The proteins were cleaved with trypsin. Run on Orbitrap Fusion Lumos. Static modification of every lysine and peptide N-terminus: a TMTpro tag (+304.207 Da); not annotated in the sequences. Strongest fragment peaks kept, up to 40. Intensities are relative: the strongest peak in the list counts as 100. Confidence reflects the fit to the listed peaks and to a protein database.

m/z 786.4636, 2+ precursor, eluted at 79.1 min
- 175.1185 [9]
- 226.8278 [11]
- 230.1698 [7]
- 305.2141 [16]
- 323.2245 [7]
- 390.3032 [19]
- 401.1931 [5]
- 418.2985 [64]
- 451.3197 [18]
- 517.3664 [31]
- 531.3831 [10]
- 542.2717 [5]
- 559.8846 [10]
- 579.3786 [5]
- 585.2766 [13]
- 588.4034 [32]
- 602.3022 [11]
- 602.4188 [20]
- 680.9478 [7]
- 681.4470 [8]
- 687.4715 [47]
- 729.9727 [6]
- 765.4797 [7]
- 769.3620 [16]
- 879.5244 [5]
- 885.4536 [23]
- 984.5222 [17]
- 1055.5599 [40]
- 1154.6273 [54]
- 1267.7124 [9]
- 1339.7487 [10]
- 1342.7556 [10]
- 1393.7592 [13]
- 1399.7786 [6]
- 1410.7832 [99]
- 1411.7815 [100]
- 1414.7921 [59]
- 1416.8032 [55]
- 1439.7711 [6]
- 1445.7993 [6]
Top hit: LVAVVPSPSWGR
P(correct): 0.99
Modifications: only the fixed ones | Formula: C67[13C]7H119N17[15N]2O18 | Calculated mass: 1570.9156 Da | Precursor error: -1.9 ppm | Explained intensity: 44% | Bond coverage: 6 of 11 | Precursor neutral mass: 1570.913 Da
Labelled peaks:
- 175.1185 [9] <y1>
- 226.8278 [11] <unknown>
- 230.1698 [7] <unknown>
- 305.2141 [16] <cleaved tag>
- 323.2245 [7] <unknown>
- 390.3032 [19] <a1>
- 401.1931 [5] <y3-NH3>
- 418.2985 [64] <b1>
- 451.3197 [18] <unknown>
- 517.3664 [31] <b2>
- 531.3831 [10] <unknown>
- 542.2717 [5] <unknown>
- 559.8846 [10] <unknown>
- 579.3786 [5] <unknown>
- 585.2766 [13] <y5-NH3>
- 588.4034 [32] <b3>
- 602.3022 [11] <y5>
- 602.4188 [20] <unknown>
- 680.9478 [7] <unknown>
- 681.4470 [8] <unknown>
- 687.4715 [47] <b4>
- 729.9727 [6] <unknown>
- 765.4797 [7] <unknown>
- 769.3620 [16] <y7-NH3>
- 879.5244 [5] <unknown>
- 885.4536 [23] <y8>
- 984.5222 [17] <y9>
- 1055.5599 [40] <y10>
- 1154.6273 [54] <y11>
- 1267.7124 [9] <unknown>
- 1339.7487 [10] <unknown>
- 1342.7556 [10] <unknown>
- 1393.7592 [13] <unknown>
- 1399.7786 [6] <unknown>
- 1410.7832 [99] <unknown>
- 1411.7815 [100] <unknown>
- 1414.7921 [59] <unknown>
- 1416.8032 [55] <unknown>
- 1439.7711 [6] <unknown>
- 1445.7993 [6] <unknown>